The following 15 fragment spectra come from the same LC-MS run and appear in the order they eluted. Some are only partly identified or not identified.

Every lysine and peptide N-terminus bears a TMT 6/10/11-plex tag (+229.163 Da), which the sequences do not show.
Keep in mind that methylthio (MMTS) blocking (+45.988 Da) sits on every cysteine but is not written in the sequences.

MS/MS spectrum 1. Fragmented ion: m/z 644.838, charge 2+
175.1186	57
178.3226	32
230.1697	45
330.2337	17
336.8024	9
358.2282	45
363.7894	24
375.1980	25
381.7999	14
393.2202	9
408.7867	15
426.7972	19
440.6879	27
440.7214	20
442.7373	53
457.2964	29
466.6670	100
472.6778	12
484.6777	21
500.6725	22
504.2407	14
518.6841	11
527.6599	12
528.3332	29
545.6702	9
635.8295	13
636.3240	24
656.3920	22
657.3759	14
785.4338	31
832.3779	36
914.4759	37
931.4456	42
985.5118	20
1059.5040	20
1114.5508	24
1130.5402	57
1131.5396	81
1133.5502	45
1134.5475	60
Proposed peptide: QVAQQ[Deamidated]EAER (0.70) / QVAQ[Deamidated]QEAER (0.25)
Localization is not certain.
What each peak is (top candidate): 175.1186 y1, 375.1980 y3, 504.2407 y4, 832.3779 y7, 931.4456 y8, 358.2282 b1, 457.2964 b2, 528.3332 b3, 656.3920 b4, 785.4338 b5, 914.4759 b6, 985.5118 b7, 1114.5508 b8, 330.2337 a1, 635.8295 precursor-H2O 2+, 636.3240 precursor-NH3 2+, 230.1697 intact tag

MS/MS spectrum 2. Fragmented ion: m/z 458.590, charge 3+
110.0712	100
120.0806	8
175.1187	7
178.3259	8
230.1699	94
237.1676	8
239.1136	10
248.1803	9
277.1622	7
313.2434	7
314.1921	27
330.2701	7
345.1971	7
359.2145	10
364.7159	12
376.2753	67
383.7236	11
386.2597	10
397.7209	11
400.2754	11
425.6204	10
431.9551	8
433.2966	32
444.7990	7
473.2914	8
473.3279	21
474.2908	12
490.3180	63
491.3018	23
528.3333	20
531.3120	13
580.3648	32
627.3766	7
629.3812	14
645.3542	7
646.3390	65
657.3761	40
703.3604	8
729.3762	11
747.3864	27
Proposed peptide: PFGN[Deamidated]THNK (0.99)
What each peak is: 376.2753 y1, 490.3180 y2, 627.3766 y3, 314.1921 y3 2+, 364.7159 y4 2+, 474.2908 b2, 531.3120 b3, 646.3390 b4, 747.3864 b5, 473.2914 y2-NH3, 729.3762 b5-H2O, 239.1136 int(TH), 110.0712 immonium H, 120.0806 immonium F, 230.1699 intact tag

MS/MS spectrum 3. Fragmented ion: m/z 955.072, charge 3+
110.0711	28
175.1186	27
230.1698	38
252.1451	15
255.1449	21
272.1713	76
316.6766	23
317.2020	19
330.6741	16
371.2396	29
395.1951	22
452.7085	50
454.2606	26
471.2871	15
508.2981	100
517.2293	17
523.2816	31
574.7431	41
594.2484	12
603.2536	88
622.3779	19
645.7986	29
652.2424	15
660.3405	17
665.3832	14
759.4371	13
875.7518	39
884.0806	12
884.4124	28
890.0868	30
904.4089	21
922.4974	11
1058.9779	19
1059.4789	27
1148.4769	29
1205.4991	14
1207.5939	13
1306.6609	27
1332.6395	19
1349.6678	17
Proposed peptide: SHS[Phospho]HEDEDGIVSS[Phospho]EYHRHVPR with an M+1 precursor (0.35) / SHS[Phospho]HEDEDGIVS[Phospho]SEYHRHVPR with an M+1 precursor (0.35) / SHS[Phospho]HEDEDGIVSSEY[Phospho]HRHVPR with an M+1 precursor (0.10)
Localization is not certain.
What each peak is (top candidate): 175.1186 y1, 272.1713 y2, 371.2396 y3, 508.2981 y4, 317.2020 b1, 454.2606 b2, 652.2424 b9 2+, 255.1449 y2-NH3, 523.2816 b3-H3PO4, 603.2536 b3-H2O, 660.3405 b4-H3PO4, 330.6741 b4-H3PO4 2+, 395.1951 b5-H3PO4 2+, 904.4089 b6-H3PO4, 452.7085 b6-H3PO4 2+, 517.2293 b7-H3PO4 2+, 1148.4769 b8-H3PO4, 574.7431 b8-H3PO4 2+, 1205.4991 b9-H3PO4, 110.0711 immonium H, 230.1698 intact tag

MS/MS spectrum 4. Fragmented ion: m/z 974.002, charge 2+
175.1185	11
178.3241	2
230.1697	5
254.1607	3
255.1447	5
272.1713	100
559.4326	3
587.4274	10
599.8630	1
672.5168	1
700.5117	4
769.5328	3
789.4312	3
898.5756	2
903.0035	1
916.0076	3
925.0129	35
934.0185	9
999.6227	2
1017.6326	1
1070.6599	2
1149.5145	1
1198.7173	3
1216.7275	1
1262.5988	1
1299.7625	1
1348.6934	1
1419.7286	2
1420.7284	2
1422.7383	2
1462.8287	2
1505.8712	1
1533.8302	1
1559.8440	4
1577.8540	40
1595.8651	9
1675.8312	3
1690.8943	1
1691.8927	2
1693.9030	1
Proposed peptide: KIS[Phospho]Q[Deamidated]TAQTYDPR (0.75)
What each peak is: 175.1185 y1, 272.1713 y2, 587.4274 b1, 700.5117 b2, 1675.8312 b10, 254.1607 y2-H2O, 255.1447 y2-NH3, 1149.5145 y10-H3PO4, 1262.5988 y11-H3PO4, 769.5328 b3-H3PO4, 898.5756 b4-H3PO4, 999.6227 b5-H3PO4, 1070.6599 b6-H3PO4, 1198.7173 b7-H3PO4, 599.8630 b7-H3PO4 2+, 1299.7625 b8-H3PO4, 1462.8287 b9-H3PO4, 1577.8540 b10-H3PO4, 789.4312 b10-H3PO4 2+, 559.4326 a1, 672.5168 a2, 925.0129 precursor-H3PO4 2+, 230.1697 intact tag

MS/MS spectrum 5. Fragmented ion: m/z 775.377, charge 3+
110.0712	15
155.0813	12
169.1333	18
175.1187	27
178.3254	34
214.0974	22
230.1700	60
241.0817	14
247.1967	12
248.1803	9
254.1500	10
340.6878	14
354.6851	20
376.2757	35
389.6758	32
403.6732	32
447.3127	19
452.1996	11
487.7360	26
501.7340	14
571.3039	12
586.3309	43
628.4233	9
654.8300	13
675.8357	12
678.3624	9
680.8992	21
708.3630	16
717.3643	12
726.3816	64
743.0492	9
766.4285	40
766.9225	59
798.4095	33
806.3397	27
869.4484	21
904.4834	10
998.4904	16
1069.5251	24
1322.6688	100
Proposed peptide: GS[Phospho]GTGHPVPGVAQ[Deamidated]APDSPAGVR (0.90)
What each peak is: 175.1187 y1, 586.3309 y6, 798.4095 y8, 869.4484 y9, 998.4904 y10, 1069.5251 y11, 1322.6688 y14, 806.3397 b6, 403.6732 b6 2+, 452.1996 b7 2+, 501.7340 b8 2+, 571.3039 b5-H3PO4, 708.3630 b6-H3PO4, 354.6851 b6-H3PO4 2+, 904.4834 b8-H3PO4, 155.0813 int(PG), 254.1500 int(VPG), 110.0712 immonium H, 230.1700 intact tag

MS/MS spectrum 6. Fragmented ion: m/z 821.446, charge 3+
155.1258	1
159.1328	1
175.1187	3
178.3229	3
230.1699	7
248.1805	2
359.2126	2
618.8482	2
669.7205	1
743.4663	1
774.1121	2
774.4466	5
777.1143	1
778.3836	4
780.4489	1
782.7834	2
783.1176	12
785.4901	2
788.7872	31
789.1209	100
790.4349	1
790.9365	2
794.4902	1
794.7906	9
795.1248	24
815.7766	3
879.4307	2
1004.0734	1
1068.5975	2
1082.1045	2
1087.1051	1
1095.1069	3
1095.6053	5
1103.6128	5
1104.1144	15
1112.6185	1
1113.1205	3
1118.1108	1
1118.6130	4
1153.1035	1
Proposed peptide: Q[Deamidated]KS[Phospho]LTEKTPTGNFSR (0.80)
What each peak is: 175.1187 y1, 778.3836 y7, 879.4307 y8, 618.8482 y9 2+, 790.4349 y12 2+, 359.2126 b1, 785.4901 b3-H3PO4, 743.4663 b7-H3PO4 2+, 788.7872 precursor-H3PO4 3+, 815.7766 precursor-NH3 3+, 230.1699 intact tag, 790.9365 y12 2+ isotope

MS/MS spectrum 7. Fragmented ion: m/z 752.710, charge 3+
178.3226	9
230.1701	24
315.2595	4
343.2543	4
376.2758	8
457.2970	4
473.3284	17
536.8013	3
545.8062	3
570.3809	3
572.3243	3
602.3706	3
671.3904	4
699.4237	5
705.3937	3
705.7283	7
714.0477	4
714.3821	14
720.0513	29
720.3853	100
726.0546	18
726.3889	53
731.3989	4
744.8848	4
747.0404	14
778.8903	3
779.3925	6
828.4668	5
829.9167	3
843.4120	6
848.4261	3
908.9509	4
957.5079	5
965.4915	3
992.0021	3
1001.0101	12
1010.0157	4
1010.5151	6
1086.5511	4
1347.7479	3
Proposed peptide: LNLQ[Deamidated]EEEGS[Phospho]TRSEPK (0.90)
What each peak is: 376.2758 y1, 473.3284 y2, 602.3706 y3, 343.2543 b1, 457.2970 b2, 570.3809 b3, 699.4237 b4, 828.4668 b5, 957.5079 b6, 1086.5511 b7, 671.3904 y4-H2O, 536.8013 y8-H3PO4 2+, 778.8903 b12-H3PO4 2+, 843.4120 b13-H3PO4 2+, 315.2595 a1, 720.0513 precursor-H3PO4 3+, 747.0404 precursor-NH3 3+, 230.1701 intact tag

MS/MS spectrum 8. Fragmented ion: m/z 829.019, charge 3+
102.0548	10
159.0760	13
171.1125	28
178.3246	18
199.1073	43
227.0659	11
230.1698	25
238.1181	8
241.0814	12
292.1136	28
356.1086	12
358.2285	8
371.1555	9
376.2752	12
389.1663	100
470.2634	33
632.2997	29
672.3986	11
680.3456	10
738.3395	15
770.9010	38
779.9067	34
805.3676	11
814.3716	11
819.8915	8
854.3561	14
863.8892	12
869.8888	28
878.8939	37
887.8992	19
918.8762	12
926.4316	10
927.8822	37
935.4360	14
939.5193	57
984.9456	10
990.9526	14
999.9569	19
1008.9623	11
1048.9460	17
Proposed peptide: QSARPS[Phospho]TPEPDCTQ[Deamidated]LEPTGD (0.90)
What each peak is: 292.1136 y3, 389.1663 y4, 358.2285 b1, 672.3986 b4, 632.2997 b9 2+, 738.3395 b11 2+, 927.8822 b14 2+, 1048.9460 b16 2+, 371.1555 y4-H2O, 939.5193 b7-H3PO4, 470.2634 b7-H3PO4 2+, 814.3716 b13-H3PO4 2+, 854.3561 b13-H2O 2+, 878.8939 b14-H3PO4 2+, 918.8762 b14-H2O 2+, 935.4360 b15-H3PO4 2+, 999.9569 b16-H3PO4 2+, 159.0760 int(SA), 171.1125 int(TP-CO), 199.1073 int(TP), 102.0548 immonium E, 230.1698 intact tag

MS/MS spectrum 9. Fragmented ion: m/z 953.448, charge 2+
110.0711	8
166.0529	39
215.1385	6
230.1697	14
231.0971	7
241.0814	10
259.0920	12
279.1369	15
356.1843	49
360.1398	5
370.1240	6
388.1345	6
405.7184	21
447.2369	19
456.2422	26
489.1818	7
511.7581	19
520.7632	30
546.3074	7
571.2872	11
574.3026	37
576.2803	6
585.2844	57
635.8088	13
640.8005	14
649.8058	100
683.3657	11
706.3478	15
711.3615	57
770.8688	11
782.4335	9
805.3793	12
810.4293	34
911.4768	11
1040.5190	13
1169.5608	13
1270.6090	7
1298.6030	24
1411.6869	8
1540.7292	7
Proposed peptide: ASGEHVTEEEIESLM[Oxidation] (0.99)
What each peak is: 166.0529 y1, 279.1369 y2, 574.3026 b4, 711.3615 b5, 810.4293 b6, 911.4768 b7, 456.2422 b7 2+, 1040.5190 b8, 520.7632 b8 2+, 1169.5608 b9, 585.2844 b9 2+, 1298.6030 b10, 649.8058 b10 2+, 1411.6869 b11, 706.3478 b11 2+, 1540.7292 b12, 770.8688 b12 2+, 215.1385 y2-CH4SO, 447.2369 b7-H2O 2+, 511.7581 b8-H2O 2+, 576.2803 b9-H2O 2+, 640.8005 b10-H2O 2+, 805.3793 b13-H2O 2+, 546.3074 a4, 683.3657 a5, 782.4335 a6, 1270.6090 a10, 231.0971 int(TE), 241.0814 int(EE-H2O), 259.0920 int(EE), 360.1398 int(TEE), 370.1240 int(EEE-H2O), 388.1345 int(EEE), 489.1818 int(TEEE), 110.0711 immonium H, 230.1697 intact tag

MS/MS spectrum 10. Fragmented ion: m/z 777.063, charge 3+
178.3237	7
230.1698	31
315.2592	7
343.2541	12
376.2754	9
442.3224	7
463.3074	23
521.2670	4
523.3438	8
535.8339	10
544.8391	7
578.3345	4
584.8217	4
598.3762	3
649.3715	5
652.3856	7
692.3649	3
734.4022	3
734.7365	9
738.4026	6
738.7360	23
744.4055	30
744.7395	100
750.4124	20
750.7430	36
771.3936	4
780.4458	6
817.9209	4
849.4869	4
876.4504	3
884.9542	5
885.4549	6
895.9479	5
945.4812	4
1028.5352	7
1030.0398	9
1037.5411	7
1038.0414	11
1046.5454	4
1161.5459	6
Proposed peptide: IVSSKDYCVT[Phospho]AN[Deamidated]SK (0.80)
What each peak is: 376.2754 y1, 463.3074 y2, 578.3345 y3, 649.3715 y4, 343.2541 b1, 442.3224 b2, 544.8391 b6 2+, 598.3762 b4-H2O, 535.8339 b6-H2O 2+, 884.9542 b12-H3PO4 2+, 315.2592 a1, 744.4055 precursor-H3PO4 3+, 771.3936 precursor-NH3 3+, 230.1698 intact tag, 885.4549 b12-H3PO4 2+ isotope

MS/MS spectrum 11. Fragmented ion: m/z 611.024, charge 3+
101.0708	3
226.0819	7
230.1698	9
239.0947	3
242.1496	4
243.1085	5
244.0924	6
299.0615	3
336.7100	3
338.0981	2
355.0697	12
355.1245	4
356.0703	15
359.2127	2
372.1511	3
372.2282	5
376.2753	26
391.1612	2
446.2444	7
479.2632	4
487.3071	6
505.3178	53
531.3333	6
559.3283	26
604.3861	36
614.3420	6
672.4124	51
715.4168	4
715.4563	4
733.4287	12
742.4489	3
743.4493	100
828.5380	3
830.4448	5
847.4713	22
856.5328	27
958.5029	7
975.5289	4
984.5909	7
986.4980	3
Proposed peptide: Q[Deamidated]SILAIQNEVEK (0.99)
What each peak is: 376.2753 y1, 505.3178 y2, 604.3861 y3, 733.4287 y4, 847.4713 y5, 975.5289 y6, 359.2127 b1, 446.2444 b2, 559.3283 b3, 672.4124 b4, 743.4493 b5, 856.5328 b6, 984.5909 b7, 487.3071 y2-H2O, 715.4168 y4-H2O, 830.4448 y5-NH3, 958.5029 y6-NH3, 479.2632 y6-H2O 2+, 531.3333 a3, 715.4563 a5, 828.5380 a6, 226.0819 int(NE-H2O), 242.1496 int(IQ), 243.1085 int(QN), 244.0924 int(NE), 372.1511 int(QNE), 101.0708 immonium Q, 230.1698 intact tag

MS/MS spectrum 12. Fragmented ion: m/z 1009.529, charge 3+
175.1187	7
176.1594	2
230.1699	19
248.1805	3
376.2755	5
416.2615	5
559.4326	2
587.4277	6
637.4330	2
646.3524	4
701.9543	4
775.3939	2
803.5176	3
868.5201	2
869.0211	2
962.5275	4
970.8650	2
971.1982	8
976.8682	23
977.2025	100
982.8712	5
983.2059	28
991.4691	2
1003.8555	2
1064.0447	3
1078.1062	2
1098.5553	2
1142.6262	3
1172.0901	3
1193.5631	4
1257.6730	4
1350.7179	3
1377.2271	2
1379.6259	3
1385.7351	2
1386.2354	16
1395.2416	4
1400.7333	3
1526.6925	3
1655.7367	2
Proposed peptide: KFS[Phospho]LKEFGETTSEQTEVAAR with an M+1 precursor (0.85)
What each peak is: 175.1187 y1, 416.2615 y4, 646.3524 y6, 587.4277 b1, 803.5176 b3-H3PO4, 637.4330 b5-H3PO4 2+, 701.9543 b6-H3PO4 2+, 868.5201 b9-H3PO4 2+, 1377.2271 b19-H3PO4 2+, 559.4326 a1, 230.1699 intact tag, 869.0211 b9-H3PO4 2+ isotope

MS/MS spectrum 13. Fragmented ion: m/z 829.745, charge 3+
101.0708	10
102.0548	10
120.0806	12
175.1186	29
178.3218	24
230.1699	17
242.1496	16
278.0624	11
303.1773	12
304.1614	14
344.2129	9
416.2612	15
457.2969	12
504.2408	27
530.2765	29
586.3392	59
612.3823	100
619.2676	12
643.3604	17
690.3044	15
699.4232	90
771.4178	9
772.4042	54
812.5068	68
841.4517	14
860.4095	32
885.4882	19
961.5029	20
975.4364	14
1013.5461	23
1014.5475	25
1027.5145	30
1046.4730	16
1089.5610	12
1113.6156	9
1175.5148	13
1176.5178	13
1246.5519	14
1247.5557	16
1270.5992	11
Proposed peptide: NDLALQ[Deamidated]LQAEQDNLADAEER with an M+1 precursor (0.80)
What each peak is: 175.1186 y1, 304.1614 y2, 504.2408 y4, 619.2676 y5, 690.3044 y6, 344.2129 b1, 643.3604 b4, 885.4882 b6, 101.0708 immonium Q, 102.0548 immonium E, 230.1699 intact tag

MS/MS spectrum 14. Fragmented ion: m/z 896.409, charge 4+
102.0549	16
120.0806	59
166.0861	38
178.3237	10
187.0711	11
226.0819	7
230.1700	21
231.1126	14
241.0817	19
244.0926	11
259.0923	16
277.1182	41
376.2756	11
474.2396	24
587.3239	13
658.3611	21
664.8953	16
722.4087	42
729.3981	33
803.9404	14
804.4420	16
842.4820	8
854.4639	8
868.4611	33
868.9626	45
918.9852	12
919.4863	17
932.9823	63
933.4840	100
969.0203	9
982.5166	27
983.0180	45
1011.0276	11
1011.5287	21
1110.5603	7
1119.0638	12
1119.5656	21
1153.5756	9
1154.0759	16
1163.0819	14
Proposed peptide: EDLAALEKDYEEVGTDSFEEENEGEEF with an M+1 precursor (0.80) / EDLAALEKDYEEVGTDSFEEEN[Deamidated]EGEEF (0.15)
The 1 Da shift has two readings: isotope or deamidation.
What each peak is (top candidate): 166.0861 y1, 474.2396 b2, 587.3239 b3, 658.3611 b4, 729.3981 b5, 842.4820 b6, 664.8953 b8 2+, 722.4087 b9 2+, 803.9404 b10 2+, 868.4611 b11 2+, 932.9823 b12 2+, 982.5166 b13 2+, 1011.0276 b14 2+, 1119.0638 b16 2+, 277.1182 y2-H2O, 1110.5603 b16-NH3 2+, 1153.5756 b17-H2O 2+, 1154.0759 b17-NH3 2+, 187.0711 int(EG), 226.0819 int(EN-H2O), 241.0817 int(EE-H2O), 244.0926 int(EN), 259.0923 int(EE), 102.0549 immonium E, 120.0806 immonium F, 230.1700 intact tag, 804.4420 b10 2+ isotope, 868.9626 b11 2+ isotope, 933.4840 b12 2+ isotope, 983.0180 b13 2+ isotope, 1011.5287 b14 2+ isotope, 1119.5656 b16 2+ isotope

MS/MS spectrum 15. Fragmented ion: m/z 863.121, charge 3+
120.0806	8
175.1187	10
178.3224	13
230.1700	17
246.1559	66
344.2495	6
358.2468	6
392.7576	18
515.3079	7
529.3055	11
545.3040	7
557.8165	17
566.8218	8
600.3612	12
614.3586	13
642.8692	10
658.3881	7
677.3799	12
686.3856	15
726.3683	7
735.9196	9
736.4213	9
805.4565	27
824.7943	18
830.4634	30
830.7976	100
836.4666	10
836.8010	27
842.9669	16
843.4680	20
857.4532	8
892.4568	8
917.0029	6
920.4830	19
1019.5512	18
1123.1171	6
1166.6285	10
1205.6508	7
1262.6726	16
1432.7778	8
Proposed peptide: KQSGSEGLGS[Phospho]VVDFLLAN[Deamidated]AR (0.90)
What each peak is: 175.1187 y1, 246.1559 y2, 545.3040 y5, 658.3881 y6, 805.4565 y7, 920.4830 y8, 1019.5512 y9, 358.2468 b2 2+, 566.8218 b7 2+, 392.7576 b3-H2O 2+, 529.3055 b6-H2O 2+, 557.8165 b7-H2O 2+, 614.3586 b8-H2O 2+, 642.8692 b9-H2O 2+, 686.3856 b10-H3PO4 2+, 726.3683 b10-H2O 2+, 735.9196 b11-H3PO4 2+, 842.9669 b13-H3PO4 2+, 830.4634 precursor-H3PO4 3+, 857.4532 precursor-NH3 3+, 120.0806 immonium F, 230.1700 intact tag, 736.4213 b11-H3PO4 2+ isotope, 843.4680 b13-H3PO4 2+ isotope

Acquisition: Source species: Mus musculus. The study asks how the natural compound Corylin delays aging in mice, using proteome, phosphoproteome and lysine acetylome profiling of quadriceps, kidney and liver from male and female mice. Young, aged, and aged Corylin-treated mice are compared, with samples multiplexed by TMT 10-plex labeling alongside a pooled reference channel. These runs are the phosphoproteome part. Sample details: strain: C57BL/6J; material: quadriceps muscle; extract: TiO2 phosphopeptide enrichment (acetyl-lysine flow-through); sex: female; mixed groups: young, aged, aged + Corylin, pooled reference. The enzyme used for digestion was trypsin. Acquired on Orbitrap Fusion Lumos.